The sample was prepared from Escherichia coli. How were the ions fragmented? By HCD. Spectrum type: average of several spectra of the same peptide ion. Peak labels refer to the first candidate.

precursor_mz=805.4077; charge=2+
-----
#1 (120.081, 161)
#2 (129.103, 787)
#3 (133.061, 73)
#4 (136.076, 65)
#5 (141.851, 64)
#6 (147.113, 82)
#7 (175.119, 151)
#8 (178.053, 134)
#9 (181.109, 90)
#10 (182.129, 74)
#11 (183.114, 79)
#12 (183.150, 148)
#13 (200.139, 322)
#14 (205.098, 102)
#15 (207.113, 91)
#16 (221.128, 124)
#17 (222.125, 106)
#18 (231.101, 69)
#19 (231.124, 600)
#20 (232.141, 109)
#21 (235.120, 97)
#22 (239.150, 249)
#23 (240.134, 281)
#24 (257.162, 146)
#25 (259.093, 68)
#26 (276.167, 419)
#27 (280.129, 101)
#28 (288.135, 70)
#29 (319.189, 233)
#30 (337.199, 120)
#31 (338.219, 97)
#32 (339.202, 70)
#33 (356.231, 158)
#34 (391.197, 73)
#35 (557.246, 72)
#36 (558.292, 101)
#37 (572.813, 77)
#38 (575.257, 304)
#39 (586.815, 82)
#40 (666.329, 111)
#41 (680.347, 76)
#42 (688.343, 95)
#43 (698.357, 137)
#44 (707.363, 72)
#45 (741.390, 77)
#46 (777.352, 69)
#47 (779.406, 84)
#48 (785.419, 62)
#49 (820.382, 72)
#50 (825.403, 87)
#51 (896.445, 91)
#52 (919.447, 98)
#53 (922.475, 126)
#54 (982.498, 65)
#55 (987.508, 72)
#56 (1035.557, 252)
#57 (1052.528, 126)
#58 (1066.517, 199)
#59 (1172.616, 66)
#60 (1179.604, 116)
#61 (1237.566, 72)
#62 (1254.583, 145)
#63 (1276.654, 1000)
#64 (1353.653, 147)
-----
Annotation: 575.257 (y5) | 240.134 (b2-NH3) | 1035.557 (b10) | 239.150 (b2-H2O) | 120.081 (immonium F) | 356.231 (b3) | 1353.653 (y13) | 257.162 (b2) | 1254.583 (y12) | 922.475 (b9) | 1052.528 (y10) | 558.292 (b5) | 280.129 (y2) | 338.219 (b3-H2O) | 688.343 (y6) | 896.445 (y8) | 825.403 (y7) | 586.815 (b11++) | 133.061 (y1) | 557.246 (y5-H2O) | 1237.566 (y12-NH3) | 339.202 (b3-NH3) | 1172.616 (b11) | 785.419 (b8)
Leading candidate: KQVSDGVAHIHASFN (prob. 0.99)
PTMs: none | Chemical formula: C70H108N22O22 | Intensity explained: 32% | Backbone bonds with an ion: 10 of 14 | Protein's organism: Escherichia coli | Residues whose order the peaks leave open: K1-Q2, S4-D5, G6-V7, A12-S13